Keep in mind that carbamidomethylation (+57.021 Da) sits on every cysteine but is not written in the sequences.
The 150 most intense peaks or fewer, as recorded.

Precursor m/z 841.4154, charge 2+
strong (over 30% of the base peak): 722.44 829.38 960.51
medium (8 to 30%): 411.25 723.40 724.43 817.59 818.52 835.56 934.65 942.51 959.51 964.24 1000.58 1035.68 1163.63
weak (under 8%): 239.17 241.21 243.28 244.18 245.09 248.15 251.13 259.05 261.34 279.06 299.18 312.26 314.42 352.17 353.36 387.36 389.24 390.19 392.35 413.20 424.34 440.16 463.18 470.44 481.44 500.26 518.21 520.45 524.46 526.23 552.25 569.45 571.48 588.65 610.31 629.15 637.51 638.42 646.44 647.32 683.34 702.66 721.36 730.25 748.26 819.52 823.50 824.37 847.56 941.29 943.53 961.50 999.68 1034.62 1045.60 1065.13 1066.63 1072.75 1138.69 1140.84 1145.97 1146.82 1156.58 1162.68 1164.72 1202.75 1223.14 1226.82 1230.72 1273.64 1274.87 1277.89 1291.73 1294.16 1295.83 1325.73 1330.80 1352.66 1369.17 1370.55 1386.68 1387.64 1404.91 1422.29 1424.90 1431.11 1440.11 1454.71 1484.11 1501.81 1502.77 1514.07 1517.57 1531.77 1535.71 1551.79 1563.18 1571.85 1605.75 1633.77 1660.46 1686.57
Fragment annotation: {"312.26": "y2 +MR(+6)", "411.25": "y3 +V", "526.23": "y4 +D", "722.44": "y6 +PV", "835.56": "y7 +I", "934.65": "y8 +V", "1035.68": "y9 +T", "1295.83": "y11 +ME", "518.21": "b5", "647.32": "b6 +E", "748.26": "b7 +T", "847.56": "b8 +V", "960.51": "b9 +I", "1156.58": "b11 +PV", "817.59": "y7-H2O", "818.52": "y7-NH3", "1146.82": "y10-H2O", "629.15": "b6-H2O", "730.25": "b7-H2O", "829.38": "b8-H2O", "942.51": "b9-H2O", "1138.69": "b11-H2O", "723.40": "y6+i", "943.53": "b9-H2O+i", "961.50": "b9+i"}
Putative IDs:
1. GAEEMETVIPVDVMR(+6) (prob. 99%)
Mods: a heavy SILAC label on R15; Monoisotopic mass: 1680.8158 Da; Organism: Homo sapiens; Measured neutral mass: 1680.816 Da; Order taken from the database: G1-E4, P10-V11, M14-R15

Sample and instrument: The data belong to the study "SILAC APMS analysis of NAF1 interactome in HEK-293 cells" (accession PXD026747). The biological material was derived from Homo sapiens. Sample conditions: strain: Flp-In T-REx 293; material: cells; time: 3 h induction. For digestion, trypsin was used. The mass spectrometer used for acquisition was LTQ Orbitrap Elite. Fragments were measured at unit resolution, so match them within 0.5 m/z.